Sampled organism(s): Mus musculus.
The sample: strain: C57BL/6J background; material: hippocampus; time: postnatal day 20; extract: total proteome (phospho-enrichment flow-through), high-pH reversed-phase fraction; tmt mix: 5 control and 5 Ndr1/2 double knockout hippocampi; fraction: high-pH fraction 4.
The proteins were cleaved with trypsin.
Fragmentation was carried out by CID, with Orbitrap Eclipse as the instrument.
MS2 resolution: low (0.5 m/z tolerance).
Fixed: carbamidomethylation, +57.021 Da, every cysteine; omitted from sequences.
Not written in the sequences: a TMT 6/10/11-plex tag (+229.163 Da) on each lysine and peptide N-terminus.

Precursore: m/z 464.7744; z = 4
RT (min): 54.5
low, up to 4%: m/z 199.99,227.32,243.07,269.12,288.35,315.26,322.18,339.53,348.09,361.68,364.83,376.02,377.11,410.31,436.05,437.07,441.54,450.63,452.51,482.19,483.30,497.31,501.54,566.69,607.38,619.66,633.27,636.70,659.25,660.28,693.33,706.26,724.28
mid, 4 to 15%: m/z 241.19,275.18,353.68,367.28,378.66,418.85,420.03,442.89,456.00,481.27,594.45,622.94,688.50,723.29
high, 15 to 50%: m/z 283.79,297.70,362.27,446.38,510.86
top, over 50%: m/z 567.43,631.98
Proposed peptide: HNIEIEYVPRK
Estimated probability: 99%
Mods: only the fixed ones; Molecular formula: C79[13C]8H140N20[15N]2O22; Share of listed intensity explained: 73%; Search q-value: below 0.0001; Species: Mus musculus; Precursor neutral mass: 1855.068 Da; Stretches of unproven order: V8-K11
Labelled peaks: 241.19 (b2++), 297.70 (b3++), 362.27 (b4++), 364.83 (y4++), 367.28 (b1), 418.85 (b5++), 446.38 (y5++), 481.27 (b2), 482.19 (b2 isotope), 483.30 (b6++), 510.86 (y6++), 567.43 (y7++), 594.45 (b3), 622.94 (y8-H2O++), 631.98 (y8++), 688.50 (y9++), 723.29 (b4), 724.28 (b4 isotope)